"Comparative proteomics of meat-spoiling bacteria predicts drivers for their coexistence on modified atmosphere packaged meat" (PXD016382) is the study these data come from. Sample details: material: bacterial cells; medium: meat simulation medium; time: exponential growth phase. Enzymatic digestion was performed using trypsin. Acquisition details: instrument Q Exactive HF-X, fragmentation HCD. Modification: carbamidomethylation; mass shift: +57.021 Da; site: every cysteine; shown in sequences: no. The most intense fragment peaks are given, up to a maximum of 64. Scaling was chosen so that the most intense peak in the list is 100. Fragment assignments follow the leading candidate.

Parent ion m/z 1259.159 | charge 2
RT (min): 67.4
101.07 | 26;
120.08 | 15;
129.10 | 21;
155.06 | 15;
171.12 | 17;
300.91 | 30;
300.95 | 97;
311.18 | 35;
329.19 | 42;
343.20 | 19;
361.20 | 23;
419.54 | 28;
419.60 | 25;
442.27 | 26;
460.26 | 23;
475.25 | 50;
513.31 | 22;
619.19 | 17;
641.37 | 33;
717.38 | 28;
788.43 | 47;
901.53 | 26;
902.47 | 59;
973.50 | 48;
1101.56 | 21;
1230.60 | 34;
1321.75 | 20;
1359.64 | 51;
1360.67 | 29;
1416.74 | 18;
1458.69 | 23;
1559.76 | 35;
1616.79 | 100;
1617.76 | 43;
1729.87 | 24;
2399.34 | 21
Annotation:
361.20	y2 +WR
475.25	y3 +N
717.38	y5 +EI
902.47	y7 +GQ
973.50	y8 +A
1101.56	y9 +Q
1230.60	y10 +E
1359.64	y11 +E
1559.76	y13 +TV
1616.79	y14 +G
1729.87	y15 +L
329.19	b3 +VTQ
442.27	b4 +I
513.31	b5 +A
641.37	b6 +Q
788.43	b7 +F
901.53	b8 +L
1416.74	b13
311.18	b3-H2O
171.12	internal-LG
343.20	internal-TQI
460.26	internal-IAQF
101.07	Q immonium
120.08	F immonium
Peptide call: VTQIAQFLGTVEEQAGQEINWR
Certainty: confident, 99%
Intensity explained: 69%
From protein: HD domain-containing protein (CKN69_00415, A0A2R7ZY34)
Position in protein: 37-58
Organism: Carnobacterium divergens
Order taken from the database: V1-Q3, T10-V11, G16-Q17, E18-I19, W21-R22